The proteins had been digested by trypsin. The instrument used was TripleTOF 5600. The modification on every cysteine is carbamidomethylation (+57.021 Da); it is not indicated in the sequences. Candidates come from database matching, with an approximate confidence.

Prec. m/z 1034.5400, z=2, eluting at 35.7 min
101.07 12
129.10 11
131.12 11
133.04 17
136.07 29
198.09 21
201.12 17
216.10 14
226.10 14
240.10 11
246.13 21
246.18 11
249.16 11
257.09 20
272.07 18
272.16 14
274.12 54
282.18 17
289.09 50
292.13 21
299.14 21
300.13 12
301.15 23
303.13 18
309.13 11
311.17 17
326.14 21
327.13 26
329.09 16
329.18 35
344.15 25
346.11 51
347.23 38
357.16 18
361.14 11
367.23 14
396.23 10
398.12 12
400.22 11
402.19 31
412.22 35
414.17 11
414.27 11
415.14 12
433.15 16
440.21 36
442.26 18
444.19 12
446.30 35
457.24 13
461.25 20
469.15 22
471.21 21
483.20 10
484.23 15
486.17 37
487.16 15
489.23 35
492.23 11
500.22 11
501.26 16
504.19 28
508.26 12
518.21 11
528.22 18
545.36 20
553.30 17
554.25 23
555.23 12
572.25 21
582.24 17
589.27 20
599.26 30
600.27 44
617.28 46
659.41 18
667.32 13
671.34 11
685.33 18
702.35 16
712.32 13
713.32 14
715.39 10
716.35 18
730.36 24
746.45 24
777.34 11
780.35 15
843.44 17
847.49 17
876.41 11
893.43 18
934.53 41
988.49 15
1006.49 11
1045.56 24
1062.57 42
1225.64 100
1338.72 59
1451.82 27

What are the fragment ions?
m/z 1225.64: y(11)
m/z 1338.72: y(12)
m/z 274.12: b(2)
m/z 617.28: b(6)
m/z 1062.57: y(10)
m/z 934.53: y(9)
m/z 347.23: y(3)
m/z 329.18: internal-GSAL
m/z 446.30: y(4)
m/z 402.19: b(3)
m/z 599.26: b(6)-H2O
m/z 136.07: immonium Y
m/z 1451.82: y(13)
m/z 746.45: y(7)
m/z 730.36: b(7)
m/z 1045.56: y(10)-NH3
m/z 301.15: internal-SNV
m/z 246.13: a(2)
m/z 589.27: a(6)
m/z 545.36: y(5)
m/z 659.41: y(6)
m/z 528.22: b(5)-H2O
m/z 303.13: internal-TSN
m/z 843.44: b(8)
m/z 847.49: y(8)
m/z 133.04: immonium C(cam)
m/z 433.15: internal-CQGS
m/z 988.49: b(9)-H2O
m/z 272.16: internal-SAL
m/z 713.32: b(7)-NH3
m/z 101.07: immonium Q
m/z 1006.49: b(9)
m/z 129.10: y(1)-H2O
m/z 246.18: y(2)

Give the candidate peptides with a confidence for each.
ICQGSALLYQSTSNVVTVK (high, 99%)